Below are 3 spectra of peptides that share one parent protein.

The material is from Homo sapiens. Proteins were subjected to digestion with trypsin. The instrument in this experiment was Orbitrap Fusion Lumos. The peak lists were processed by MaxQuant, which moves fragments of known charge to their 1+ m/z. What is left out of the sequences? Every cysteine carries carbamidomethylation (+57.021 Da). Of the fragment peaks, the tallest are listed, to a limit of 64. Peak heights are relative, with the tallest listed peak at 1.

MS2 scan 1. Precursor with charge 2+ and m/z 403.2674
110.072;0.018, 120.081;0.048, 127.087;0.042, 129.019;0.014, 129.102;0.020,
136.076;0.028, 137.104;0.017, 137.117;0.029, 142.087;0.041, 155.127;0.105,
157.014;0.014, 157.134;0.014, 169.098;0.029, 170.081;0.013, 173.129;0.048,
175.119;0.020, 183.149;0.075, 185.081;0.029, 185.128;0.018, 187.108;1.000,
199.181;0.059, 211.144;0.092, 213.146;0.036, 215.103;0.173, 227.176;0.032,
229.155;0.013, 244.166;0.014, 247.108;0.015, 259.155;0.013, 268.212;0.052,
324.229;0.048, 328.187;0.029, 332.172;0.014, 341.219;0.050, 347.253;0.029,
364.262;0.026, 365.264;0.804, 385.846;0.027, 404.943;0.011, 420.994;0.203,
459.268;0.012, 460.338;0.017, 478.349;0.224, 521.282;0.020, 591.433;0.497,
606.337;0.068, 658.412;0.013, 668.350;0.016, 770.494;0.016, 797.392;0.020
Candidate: DVLLPLK(+8) [0.99]
Interpreted peaks:
| m/z | ion |
|---|---|
| 137.12 | y1-H2O |
| 155.13 | y1 |
| 183.15 | LP-CO internal |
| 187.11 | a2 |
| 199.18 | LL-CO internal |
| 211.14 | LP internal |
| 215.10 | b2 |
| 227.18 | LL internal |
| 268.21 | y2 |
| 324.23 | LLP internal |
| 328.19 | b3 |
| 347.25 | y3-H2O |
| 365.26 | y3 |
| 460.34 | y4-H2O |
| 478.35 | y4 |
| 591.43 | y5 |

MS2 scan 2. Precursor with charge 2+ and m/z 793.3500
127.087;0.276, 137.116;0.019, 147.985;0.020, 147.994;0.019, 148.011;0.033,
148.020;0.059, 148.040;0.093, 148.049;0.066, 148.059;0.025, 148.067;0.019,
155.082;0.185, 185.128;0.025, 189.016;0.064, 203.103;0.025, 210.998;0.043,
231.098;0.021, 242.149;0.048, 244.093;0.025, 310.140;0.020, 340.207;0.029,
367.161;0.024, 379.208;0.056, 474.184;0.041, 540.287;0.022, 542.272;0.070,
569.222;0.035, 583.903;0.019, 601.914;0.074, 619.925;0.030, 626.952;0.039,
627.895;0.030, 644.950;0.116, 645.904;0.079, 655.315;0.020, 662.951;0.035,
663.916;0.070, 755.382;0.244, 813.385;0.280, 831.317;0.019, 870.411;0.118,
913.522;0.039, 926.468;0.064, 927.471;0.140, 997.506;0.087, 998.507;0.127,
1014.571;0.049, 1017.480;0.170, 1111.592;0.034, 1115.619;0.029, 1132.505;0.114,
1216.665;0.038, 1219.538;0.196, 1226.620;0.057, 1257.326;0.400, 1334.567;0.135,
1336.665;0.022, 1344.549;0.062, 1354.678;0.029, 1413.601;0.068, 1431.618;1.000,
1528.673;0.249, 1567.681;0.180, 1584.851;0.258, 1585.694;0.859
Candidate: GPPDSDFDGGVYHGR(+10) [0.99]
Interpreted peaks:
| m/z | ion |
|---|---|
| 127.09 | a2 |
| 155.08 | b2 |
| 185.13 | y1 |
| 242.15 | y2 |
| 310.14 | PPD internal |
| 367.16 | b4 |
| 379.21 | y3 |
| 542.27 | y4 |
| 569.22 | b6 |
| 755.38 | y7 |
| 831.32 | b8 |
| 870.41 | y8 |
| 1017.48 | y9 |
| 1132.51 | y10 |
| 1219.54 | y11 |
| 1334.57 | y12 |
| 1344.55 | b13 |
| 1413.60 | y13-H2O |
| 1431.62 | y13 |
| 1528.67 | y14 |
| 1585.69 | parent |

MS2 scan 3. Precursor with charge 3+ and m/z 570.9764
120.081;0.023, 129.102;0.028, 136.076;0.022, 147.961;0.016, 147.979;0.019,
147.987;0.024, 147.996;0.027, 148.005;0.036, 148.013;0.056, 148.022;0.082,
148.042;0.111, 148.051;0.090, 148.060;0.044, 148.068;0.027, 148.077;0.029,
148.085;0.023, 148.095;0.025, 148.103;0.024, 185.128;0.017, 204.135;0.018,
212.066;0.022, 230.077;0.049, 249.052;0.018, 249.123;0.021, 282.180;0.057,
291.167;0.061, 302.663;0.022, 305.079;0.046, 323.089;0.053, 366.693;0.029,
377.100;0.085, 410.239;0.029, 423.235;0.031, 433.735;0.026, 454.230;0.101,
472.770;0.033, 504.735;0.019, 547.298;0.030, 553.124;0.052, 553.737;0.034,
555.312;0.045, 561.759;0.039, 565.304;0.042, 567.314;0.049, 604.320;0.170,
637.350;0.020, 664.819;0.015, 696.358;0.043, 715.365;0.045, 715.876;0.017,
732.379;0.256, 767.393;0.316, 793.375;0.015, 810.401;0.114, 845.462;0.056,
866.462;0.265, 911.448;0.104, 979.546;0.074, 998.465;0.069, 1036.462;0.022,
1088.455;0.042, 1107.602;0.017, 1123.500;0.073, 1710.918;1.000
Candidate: R(+10)LSTSPDVIQGHQPR(+10) [0.99]
Interpreted peaks:
| m/z | ion |
|---|---|
| 185.13 | y1 |
| 282.18 | y2 |
| 302.66 | y5(2+) |
| 366.69 | y6(2+) |
| 410.24 | y3 |
| 423.24 | y7(2+) |
| 433.74 | b8(2+) |
| 472.77 | y8(2+) |
| 547.30 | y4 |
| 555.31 | b5 |
| 565.30 | parent-NH3(3+) |
| 604.32 | y5 |
| 732.38 | y6 |
| 767.39 | b7 |
| 845.46 | y7 |
| 866.46 | b8 |
| 979.55 | b9 |
| 1107.60 | b10 |
| 1710.92 | parent |

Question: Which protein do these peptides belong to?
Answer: Ubiquitin-conjugating enzyme E2 J1 (UBE2J1, Q9Y385).

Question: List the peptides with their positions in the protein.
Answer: GPPDSDFDGGVYHGR (47-61), DVLLPLK (158-164), RLSTSPDVIQGHQPR (264-278).

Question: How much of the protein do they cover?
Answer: 37 of 318 residues; coverage 12%.